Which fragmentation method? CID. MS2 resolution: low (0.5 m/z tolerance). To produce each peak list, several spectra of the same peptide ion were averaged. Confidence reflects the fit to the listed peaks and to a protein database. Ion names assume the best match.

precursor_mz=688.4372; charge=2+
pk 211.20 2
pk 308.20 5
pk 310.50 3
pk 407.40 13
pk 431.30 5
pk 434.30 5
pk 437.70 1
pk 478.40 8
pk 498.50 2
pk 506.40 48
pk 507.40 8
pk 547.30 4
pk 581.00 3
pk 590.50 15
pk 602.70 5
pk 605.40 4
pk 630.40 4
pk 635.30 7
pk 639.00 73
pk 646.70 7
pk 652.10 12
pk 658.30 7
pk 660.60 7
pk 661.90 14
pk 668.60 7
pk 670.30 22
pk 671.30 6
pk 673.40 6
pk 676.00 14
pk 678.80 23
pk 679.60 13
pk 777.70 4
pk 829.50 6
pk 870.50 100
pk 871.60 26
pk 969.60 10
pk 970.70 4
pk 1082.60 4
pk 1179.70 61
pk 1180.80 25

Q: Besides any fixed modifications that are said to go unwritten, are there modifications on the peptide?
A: No, there is none to report.

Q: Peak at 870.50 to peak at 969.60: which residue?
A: The peaks are 99.10 apart, matching valine (V) with residue mass 99.07.

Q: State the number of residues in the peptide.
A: The peptide has 13 residues.

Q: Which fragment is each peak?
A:
| m/z | ion |
|---|---|
| 434.30 | y4 |
| 547.30 | y5 +I |
| 870.50 | y8 +PLL |
| 969.60 | y9 +V |
| 1179.70 | y11 +PL |
| 590.50 | y11 2+ |
| 639.00 | y12 2+ +P |
| 407.40 | b4 |
| 506.40 | b5 +V |
| 829.50 | b8 +PLL |
| 478.40 | a5 |
| 507.40 | b5 13C |
| 871.60 | y8 13C |
| 970.70 | y9 13C |
| 1180.80 | y11 13C |

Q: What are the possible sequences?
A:
1. VPPLVPLLIGTTR (prob. 99%)

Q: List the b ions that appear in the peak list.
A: b4, b5 and b8.

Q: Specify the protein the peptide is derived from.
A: Beige protein homolog 1 (lvs1, Q7LKZ7), residues 571 to 583.

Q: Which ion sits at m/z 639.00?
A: At m/z 639.00 the ion is y12 2+, which denotes the last 12 residues (PPLVPLLIGTTR), charge 2+.

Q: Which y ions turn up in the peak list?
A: y4, y5, y8, y9, y11 and y12.